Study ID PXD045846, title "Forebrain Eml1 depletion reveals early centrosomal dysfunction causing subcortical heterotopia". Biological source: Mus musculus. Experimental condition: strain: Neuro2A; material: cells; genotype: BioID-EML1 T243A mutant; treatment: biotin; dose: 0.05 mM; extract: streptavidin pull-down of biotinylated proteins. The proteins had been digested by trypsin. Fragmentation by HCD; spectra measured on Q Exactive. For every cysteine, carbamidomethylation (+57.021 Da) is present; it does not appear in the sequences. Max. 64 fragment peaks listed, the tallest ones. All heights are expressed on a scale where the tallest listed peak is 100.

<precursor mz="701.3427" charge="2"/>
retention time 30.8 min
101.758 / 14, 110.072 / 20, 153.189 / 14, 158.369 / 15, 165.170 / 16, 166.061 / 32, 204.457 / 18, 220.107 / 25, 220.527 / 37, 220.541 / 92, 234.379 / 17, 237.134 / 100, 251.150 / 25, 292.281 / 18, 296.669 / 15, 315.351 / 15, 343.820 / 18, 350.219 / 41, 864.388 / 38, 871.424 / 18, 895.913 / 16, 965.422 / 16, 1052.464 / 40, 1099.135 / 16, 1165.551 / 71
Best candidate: VHLSTPSADMSTR 90%
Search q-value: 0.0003 | Species: Mus musculus | Measured neutral mass: 1400.671 Da | Peptide ends: one end was not made by the enzyme | Residues whose order the peaks leave open: V1-H2, S4-T5, P6-R13
Fragment assignments: 110.072 = immonium H, 237.134 = b2+, 251.150 = int. HL, 350.219 = b3+, 864.388 = y8+, 1052.464 = y10+, 1165.551 = y11+